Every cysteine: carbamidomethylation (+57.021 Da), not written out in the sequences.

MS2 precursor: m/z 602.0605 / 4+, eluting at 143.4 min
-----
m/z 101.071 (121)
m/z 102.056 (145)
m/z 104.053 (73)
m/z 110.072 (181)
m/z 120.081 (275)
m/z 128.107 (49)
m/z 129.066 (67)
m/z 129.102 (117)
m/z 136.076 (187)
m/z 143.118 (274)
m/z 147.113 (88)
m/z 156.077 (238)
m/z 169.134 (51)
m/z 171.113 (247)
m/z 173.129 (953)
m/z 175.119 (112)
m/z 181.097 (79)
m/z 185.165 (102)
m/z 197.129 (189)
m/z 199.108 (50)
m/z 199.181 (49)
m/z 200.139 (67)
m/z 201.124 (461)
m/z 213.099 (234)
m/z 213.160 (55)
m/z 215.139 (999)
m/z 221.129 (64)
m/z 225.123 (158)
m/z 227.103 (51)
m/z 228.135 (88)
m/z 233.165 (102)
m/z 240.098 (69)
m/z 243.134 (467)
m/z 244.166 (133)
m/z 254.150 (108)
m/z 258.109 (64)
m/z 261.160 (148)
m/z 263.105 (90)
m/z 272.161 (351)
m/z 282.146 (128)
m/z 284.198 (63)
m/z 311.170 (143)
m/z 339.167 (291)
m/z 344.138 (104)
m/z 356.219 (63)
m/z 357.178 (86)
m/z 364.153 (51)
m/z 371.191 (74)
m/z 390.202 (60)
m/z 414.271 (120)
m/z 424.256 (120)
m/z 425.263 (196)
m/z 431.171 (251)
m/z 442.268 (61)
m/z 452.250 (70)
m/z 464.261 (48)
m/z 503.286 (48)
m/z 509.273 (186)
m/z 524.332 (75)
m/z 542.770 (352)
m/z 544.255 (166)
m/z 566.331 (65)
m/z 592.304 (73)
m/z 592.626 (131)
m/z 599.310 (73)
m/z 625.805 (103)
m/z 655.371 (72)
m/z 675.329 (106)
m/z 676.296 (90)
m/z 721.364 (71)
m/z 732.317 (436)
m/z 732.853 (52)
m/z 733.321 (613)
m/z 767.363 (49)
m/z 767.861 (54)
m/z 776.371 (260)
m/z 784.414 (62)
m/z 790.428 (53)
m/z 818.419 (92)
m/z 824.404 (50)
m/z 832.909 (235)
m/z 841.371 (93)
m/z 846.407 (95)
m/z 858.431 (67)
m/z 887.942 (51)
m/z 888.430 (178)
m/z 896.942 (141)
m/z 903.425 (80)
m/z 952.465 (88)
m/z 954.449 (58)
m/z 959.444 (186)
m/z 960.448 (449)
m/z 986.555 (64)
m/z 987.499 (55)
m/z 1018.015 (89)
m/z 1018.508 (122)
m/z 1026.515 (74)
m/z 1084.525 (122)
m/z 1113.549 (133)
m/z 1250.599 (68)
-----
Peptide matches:
1) SIAVLEQLSDVHSGGQEMVIHR: firm, 99%
Modified residues: none
Precursor mass error: -1.7 ppm
Matched intensity: 33%
Bond coverage: 15 of 21
Observed mass: 2404.213 Da
Explained peaks: imm. Q = 101.07, imm. E = 102.06, imm. M = 104.05, imm. H = 110.07, a2 = 173.13, y1 = 175.12, b2 = 201.12, a3 = 244.17, b3-H2O = 254.15, b3 = 272.16, internal-IAV = 284.20, internal-LEQ = 371.19, y3 = 425.26, y4 = 524.33, y11^2 = 625.81, y5 = 655.37, y13^2 = 732.85, y14-H2O^2 = 767.36, y14-NH3^2 = 767.86, y14^2 = 776.37, y6 = 784.41, y15-NH3^2 = 824.40, y15^2 = 832.91, y16-H2O^2 = 887.94, y16-NH3^2 = 888.43, y16^2 = 896.94, y8-NH3 = 952.47, y18^2 = 1018.02, y18^2+i = 1018.51, y9 = 1026.52, y10 = 1113.55, y11 = 1250.60

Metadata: Sample conditions: organism: Gallus gallus; fraction: high-pH fraction 7. The proteins underwent trypsin digestion. Recorded with HCD fragmentation (instrument: Q Exactive).